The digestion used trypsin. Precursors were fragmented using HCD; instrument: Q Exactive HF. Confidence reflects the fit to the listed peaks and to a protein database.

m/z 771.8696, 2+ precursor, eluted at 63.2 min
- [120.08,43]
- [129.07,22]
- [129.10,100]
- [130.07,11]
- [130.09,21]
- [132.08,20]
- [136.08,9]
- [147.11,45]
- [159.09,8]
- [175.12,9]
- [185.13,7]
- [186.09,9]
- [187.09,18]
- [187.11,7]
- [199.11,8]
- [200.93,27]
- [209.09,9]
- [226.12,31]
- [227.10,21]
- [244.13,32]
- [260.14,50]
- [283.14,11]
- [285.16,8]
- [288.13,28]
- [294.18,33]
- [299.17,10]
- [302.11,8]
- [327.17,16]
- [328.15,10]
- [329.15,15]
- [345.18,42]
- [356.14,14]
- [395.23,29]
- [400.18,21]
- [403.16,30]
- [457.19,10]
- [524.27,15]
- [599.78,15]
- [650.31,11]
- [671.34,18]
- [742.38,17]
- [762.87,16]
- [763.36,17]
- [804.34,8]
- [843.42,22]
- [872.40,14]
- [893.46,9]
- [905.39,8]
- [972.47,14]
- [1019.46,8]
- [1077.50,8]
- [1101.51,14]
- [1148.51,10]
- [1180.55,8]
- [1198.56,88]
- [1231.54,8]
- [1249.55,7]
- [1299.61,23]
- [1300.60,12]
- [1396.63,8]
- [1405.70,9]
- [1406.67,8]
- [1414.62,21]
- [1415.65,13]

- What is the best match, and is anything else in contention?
  1) KDTPEETAFETFK, 99%

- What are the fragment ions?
  * 120.08 = imm. F
* 129.10 = y1-H2O
* 130.09 = y1-NH3
* 147.11 = y1
* 199.11 = int. TP
* 226.12 = b2-H2O
* 227.10 = b2-NH3
* 244.13 = b2
* 294.18 = y2
* 327.17 = b3-H2O
* 328.15 = b3-NH3
* 345.18 = b3
* 356.14 = int. PEE
* 395.23 = y3
* 457.19 = int. TPEE
* 524.27 = y4
* 599.78 = y10^2+
* 650.31 = y11^2+
* 671.34 = y5
* 742.38 = y6
* 762.87 = parent-H2O^2+
* 763.36 = parent-NH3^2+
* 843.42 = y7
* 872.40 = b8
* 972.47 = y8
* 1019.46 = b9
* 1101.51 = y9
* 1148.51 = b10
* 1180.55 = y10-H2O
* 1198.56 = y10
* 1231.54 = b11-H2O
* 1249.55 = b11
* 1299.61 = y11
* 1396.63 = b12
* 1414.62 = y12

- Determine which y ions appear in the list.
  y1, y2, y3, y4, y5, y6, y7, y8, y9, y10, y11 and y12.

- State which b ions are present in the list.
  b2, b3, b8, b9, b10, b11 and b12.